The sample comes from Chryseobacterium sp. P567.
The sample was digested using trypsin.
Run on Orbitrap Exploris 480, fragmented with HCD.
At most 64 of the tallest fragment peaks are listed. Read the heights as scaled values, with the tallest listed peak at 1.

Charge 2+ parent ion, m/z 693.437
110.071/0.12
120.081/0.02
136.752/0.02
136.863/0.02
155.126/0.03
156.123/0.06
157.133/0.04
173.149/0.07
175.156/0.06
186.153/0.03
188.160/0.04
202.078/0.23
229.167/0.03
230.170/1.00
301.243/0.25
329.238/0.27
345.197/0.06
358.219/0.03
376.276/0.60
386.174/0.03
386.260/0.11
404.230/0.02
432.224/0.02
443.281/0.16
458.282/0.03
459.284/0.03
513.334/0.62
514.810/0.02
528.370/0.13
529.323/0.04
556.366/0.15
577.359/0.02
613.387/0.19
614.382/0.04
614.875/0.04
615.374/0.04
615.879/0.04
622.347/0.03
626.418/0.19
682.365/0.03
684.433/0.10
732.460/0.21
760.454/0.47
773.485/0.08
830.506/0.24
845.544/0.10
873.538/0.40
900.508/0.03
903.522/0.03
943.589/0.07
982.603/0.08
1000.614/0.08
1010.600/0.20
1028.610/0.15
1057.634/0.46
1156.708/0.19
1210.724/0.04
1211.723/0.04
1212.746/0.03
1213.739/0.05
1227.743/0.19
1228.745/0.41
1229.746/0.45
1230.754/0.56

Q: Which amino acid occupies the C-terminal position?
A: Lysine, written K.

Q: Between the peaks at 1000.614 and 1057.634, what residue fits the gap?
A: Spacing 57.020 -> glycine (G), residue mass 57.021.

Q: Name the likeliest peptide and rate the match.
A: {"[+229.1629]-VGGLGFIHK[+229.1629]": "99%"}

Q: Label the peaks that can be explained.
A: 376.276 (y1), 513.334 (y2), 626.418 (y3), 773.485 (y4), 830.506 (y5), 943.589 (y6), 1000.614 (y7), 1057.634 (y8), 529.323 (y8++), 329.238 (b1), 386.260 (b2), 443.281 (b3), 556.366 (b4), 613.387 (b5), 760.454 (b6), 873.538 (b7), 1010.600 (b8), 301.243 (a1), 528.370 (a4), 732.460 (a6), 845.544 (a7), 982.603 (a8), 684.433 (precursor-H2O++), 110.071 (Imm-H), 120.081 (Imm-F), 230.170 (cleaved tag)

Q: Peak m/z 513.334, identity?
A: m/z 513.334 is due to y2, that is, the last 2 residues (HK), charge 1+.